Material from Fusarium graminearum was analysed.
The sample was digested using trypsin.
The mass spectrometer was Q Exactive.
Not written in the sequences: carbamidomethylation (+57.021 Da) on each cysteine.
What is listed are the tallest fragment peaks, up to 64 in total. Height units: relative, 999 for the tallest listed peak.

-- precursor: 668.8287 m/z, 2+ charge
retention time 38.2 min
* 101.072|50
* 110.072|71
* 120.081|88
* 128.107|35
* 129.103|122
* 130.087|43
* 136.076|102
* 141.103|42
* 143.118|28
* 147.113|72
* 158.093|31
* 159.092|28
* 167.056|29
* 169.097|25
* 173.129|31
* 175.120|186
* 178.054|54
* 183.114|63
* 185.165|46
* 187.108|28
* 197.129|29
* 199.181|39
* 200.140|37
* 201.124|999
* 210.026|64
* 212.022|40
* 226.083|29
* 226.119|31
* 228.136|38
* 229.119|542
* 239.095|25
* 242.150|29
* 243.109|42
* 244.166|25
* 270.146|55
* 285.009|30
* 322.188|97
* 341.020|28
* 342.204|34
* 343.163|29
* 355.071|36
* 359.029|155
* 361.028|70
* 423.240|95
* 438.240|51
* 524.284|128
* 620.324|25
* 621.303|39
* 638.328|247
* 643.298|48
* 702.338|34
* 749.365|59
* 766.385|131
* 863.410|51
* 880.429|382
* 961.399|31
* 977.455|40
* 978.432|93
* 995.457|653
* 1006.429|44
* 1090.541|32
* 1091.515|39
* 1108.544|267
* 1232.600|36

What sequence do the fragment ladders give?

Precursor: m/z 668.8287; charge: 2+; neutral mass: 1335.643 Da.

y series, read from the C-terminus, beginning at water plus a proton (19.018):
y1 175.120: +156.102 = R
y2 322.188: +147.068 = F
y3 423.240: +101.052 = T
y4 524.284: +101.044 = T
y5 638.328: +114.044 = N
y6 766.385: +128.057 = Q
y7 880.429: +114.044 = N
y8 995.457: +115.028 = D
y9 1108.544: +113.087 = L/I
Subtracting the last y ion from MH+: 228.11 = perhaps D + L/I, or E + V, or M + P (order unknown)

b ions read from the N-terminal end; the starting point is a proton (1.007):
b2 229.119: +228.112 = perhaps D + L/I, or E + V, or M + P (order unknown)
b3 342.204: +113.085 = L/I

From these steps alone: [228.112 Da]LDNQNTTFR. Read L as L or I.

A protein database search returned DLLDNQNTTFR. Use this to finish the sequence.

228.112 Da is DL, whose residues add up to 228.111.
Whole peptide: calculated 1335.642 Da, measured 1335.643.

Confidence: 0.99
Fragment assignments: 175.120 is y1, 322.188 is y2, 423.240 is y3, 524.284 is y4, 638.328 is y5, 766.385 is y6, 880.429 is y7, 995.457 is y8, 1108.544 is y9, 229.119 is b2, 342.204 is b3, 158.093 is y1-NH3, 621.303 is y5-NH3, 749.365 is y6-NH3, 863.410 is y7-NH3, 977.455 is y8-H2O, 978.432 is y8-NH3, 1090.541 is y9-H2O, 1091.515 is y9-NH3, 201.124 is a2, 243.109 is internal-NQ, 343.163 is internal-LDN, 101.072 is imm(Q), 120.081 is imm(F)